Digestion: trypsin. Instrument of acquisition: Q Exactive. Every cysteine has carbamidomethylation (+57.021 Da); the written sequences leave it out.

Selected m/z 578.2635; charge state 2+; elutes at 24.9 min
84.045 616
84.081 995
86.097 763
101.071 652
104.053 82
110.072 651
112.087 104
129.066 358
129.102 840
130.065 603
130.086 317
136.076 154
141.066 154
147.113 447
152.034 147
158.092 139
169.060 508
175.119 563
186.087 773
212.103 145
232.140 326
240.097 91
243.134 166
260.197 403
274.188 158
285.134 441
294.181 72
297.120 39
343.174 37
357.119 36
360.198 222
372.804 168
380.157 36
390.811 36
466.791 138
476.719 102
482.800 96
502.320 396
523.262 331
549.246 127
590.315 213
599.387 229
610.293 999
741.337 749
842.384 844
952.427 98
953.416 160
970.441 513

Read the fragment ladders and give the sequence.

Neutral mass 1154.512 Da (precursor m/z 578.2635, 2+).

Here is the y series, read from the C-terminus and starting from water plus a proton (19.018):
y1 175.119: +156.101 = R
y2 232.140: +57.021 = G
y3 360.198: +128.058 = Q
y4 523.262: +163.064 = Y
y5 610.293: +87.031 = S
y6 741.337: +131.044 = M
y7 842.384: +101.047 = T
y8 970.441: +128.057 = Q
Last y -> MH+ (whole peptide): 185.08 = a mass that would fit A + N, or G + Q

Combined: [gap 185.08]QTMSYQGR. These steps give only the mass of each gap.

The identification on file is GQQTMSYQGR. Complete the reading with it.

- GQ: calculated 185.080, observed 185.08
Calculated mass 1154.514 Da; observed 1154.512 Da.

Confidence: 0.99
Peak assignments: 175.119 -> y1 | 232.140 -> y2 | 360.198 -> y3 | 523.262 -> y4 | 610.293 -> y5 | 741.337 -> y6 | 842.384 -> y7 | 970.441 -> y8 | 186.087 -> b2 | 343.174 -> y3-NH3 | 952.427 -> y8-H2O | 953.416 -> y8-NH3 | 476.719 -> y8-H2O++ | 169.060 -> b2-NH3 | 297.120 -> b3-NH3 | 158.092 -> a2 | 84.045 -> imm(Q-NH3) | 101.071 -> imm(Q) | 104.053 -> imm(M) | 112.087 -> imm(R-NH3) | 136.076 -> imm(Y)